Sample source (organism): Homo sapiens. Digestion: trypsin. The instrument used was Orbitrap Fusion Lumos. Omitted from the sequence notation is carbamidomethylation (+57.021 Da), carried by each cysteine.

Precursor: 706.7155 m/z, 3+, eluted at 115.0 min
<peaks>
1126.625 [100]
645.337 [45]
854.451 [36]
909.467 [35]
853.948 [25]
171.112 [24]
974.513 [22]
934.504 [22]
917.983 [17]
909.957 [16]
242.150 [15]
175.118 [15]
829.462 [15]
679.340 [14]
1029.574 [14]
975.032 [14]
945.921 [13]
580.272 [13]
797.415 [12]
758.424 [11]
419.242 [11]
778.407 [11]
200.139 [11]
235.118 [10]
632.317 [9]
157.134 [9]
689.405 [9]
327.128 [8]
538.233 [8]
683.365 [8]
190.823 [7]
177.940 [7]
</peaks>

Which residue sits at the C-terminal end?
That is arginine (R).

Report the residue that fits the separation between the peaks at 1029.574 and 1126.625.
Between the peaks lies a gap of 97.051, matching proline (P), for which the residue mass is 97.053.

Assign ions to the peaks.
175.118 y1; 419.242 y3; 645.337 y5; 758.424 y6; 829.462 y7; 1029.574 y9; 1126.625 y10; 853.948 y15(2+); 917.983 y16(2+); 974.513 y17(2+); 171.112 b2; 909.467 y16-NH3(2+); 235.118 int HP; 242.150 int IQ; 854.451 y15(2+)+i

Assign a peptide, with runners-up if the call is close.
- VAIQLNDTHPSLAIPELMR, 98%
Probable co-eluting peptide: GM(ox)SLNLEPDNVGVVVFGNDK, 3+, precursor 707.35. Ions: 580.272 y5; 679.340 y6; 778.407 y7; 934.504 y9